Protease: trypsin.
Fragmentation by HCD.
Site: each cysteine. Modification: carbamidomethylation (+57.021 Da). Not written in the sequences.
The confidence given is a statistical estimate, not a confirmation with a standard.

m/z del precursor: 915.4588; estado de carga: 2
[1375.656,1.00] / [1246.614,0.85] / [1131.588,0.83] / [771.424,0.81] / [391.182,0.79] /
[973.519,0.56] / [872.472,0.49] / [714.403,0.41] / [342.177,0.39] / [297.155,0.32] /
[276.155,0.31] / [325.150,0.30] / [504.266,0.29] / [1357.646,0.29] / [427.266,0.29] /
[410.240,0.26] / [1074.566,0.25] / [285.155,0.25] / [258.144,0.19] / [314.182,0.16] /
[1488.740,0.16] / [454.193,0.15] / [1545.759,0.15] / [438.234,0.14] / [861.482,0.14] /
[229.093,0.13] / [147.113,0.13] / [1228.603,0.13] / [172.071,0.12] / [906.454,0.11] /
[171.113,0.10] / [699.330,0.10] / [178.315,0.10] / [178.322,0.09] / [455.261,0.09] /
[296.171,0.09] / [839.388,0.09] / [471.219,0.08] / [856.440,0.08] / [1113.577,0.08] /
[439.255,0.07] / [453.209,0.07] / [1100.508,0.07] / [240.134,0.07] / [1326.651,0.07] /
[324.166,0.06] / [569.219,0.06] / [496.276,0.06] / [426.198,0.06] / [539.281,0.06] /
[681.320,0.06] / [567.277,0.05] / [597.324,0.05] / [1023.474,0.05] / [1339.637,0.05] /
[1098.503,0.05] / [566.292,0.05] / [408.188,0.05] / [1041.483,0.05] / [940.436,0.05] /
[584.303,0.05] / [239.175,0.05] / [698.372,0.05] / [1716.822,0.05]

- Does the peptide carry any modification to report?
  The answer is no.

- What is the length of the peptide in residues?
  Length: 18 residues.

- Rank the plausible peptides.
  IGNGLEDGTTTGPLIDEK [very high, 99%]

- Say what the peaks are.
  1375.656 (y13), 1246.614 (y12), 1131.588 (y11), 771.424 (y7), 391.182 (y3), 973.519 (y9), 872.472 (y8), 714.403 (y6), 342.177 (b4), 276.155 (y2), 325.150 (b4-NH3), 504.266 (y4), 1357.646 (y13-H2O), 427.266 (a5), 1074.566 (y10), 285.155 (b3), 258.144 (y2-H2O), 314.182 (a4), 1488.740 (y14), 1545.759 (y15), 438.234 (b5-NH3), 229.093 (internal GNG), 147.113 (y1), 1228.603 (y12-H2O), 172.071 (internal GN), 906.454 (precursor-H2O 2+), 171.113 (b2), 699.330 (b7), 455.261 (b5), 839.388 (b9-H2O), 1113.577 (y11-H2O), 439.255 (internal PLID), 1326.651 (b14), 324.166 (b4-H2O), 681.320 (b7-H2O), 567.277 (b6-NH3), 1098.503 (b12-H2O), 566.292 (y11 2+), 1041.483 (b11-H2O), 940.436 (b10-H2O), 584.303 (b6), 1716.822 (y17)

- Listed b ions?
  b2, b3, b4, b5, b6, b7 and b14.